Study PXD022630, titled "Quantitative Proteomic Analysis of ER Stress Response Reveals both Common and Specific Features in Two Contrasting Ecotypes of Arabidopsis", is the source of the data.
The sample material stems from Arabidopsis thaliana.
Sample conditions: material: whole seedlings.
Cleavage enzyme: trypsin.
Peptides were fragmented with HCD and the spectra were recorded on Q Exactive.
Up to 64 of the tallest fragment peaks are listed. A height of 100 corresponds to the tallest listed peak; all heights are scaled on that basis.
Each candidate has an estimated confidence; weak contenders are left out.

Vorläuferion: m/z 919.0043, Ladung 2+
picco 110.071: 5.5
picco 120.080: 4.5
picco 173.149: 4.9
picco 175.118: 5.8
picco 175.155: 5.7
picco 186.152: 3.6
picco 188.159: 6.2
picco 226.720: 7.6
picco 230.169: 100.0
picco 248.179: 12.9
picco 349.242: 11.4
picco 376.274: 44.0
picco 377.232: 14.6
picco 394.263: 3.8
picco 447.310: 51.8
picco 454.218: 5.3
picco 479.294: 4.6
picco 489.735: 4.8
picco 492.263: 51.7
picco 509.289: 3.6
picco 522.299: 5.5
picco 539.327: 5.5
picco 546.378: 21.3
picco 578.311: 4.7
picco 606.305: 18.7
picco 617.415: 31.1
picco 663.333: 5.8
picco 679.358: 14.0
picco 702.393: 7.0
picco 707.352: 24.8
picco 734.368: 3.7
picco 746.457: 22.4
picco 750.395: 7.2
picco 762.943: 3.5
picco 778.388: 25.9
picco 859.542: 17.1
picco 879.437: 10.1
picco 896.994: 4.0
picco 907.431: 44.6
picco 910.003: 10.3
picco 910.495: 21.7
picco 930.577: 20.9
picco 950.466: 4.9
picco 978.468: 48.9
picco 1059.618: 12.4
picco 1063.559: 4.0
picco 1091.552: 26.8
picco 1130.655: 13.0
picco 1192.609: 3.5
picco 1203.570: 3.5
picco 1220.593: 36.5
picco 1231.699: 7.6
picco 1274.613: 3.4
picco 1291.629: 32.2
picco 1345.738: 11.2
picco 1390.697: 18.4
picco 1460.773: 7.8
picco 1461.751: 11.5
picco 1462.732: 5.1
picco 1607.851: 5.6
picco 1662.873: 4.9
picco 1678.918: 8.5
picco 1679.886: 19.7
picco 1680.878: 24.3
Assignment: [TMT6plex]-FDNTAEALEAVAK[TMT6plex]
Probability: 0.99
Modified residues: a TMT 6/10/11-plex tag on the N-terminus and a TMT 6/10/11-plex tag on K13
Molecular formula: C76[13C]8H135N17[15N]2O26
Observed mass: 1835.994 Da
Residues whose order the peaks leave open: none
Labelled peaks: {"120.080": "imm. F", "230.169": "whole tag", "349.242": "a1", "376.274": "y1", "377.232": "b1", "447.310": "y2", "492.263": "b2", "546.378": "y3", "578.311": "a3", "606.305": "b3", "617.415": "y4", "679.358": "a4", "707.352": "b4", "746.457": "y5", "750.395": "a5", "778.388": "b5", "859.542": "y6", "879.437": "a6", "907.431": "b6", "910.003": "precursor-H2O 2+", "910.495": "precursor-NH3 2+", "930.577": "y7", "950.466": "a7", "978.468": "b7", "1059.618": "y8", "1063.559": "a8", "1091.552": "b8", "1130.655": "y9", "1192.609": "a9", "1203.570": "b9-NH3", "1220.593": "b9", "1231.699": "y10", "1274.613": "b10-NH3", "1291.629": "b10", "1345.738": "y11", "1390.697": "b11", "1460.773": "y12"}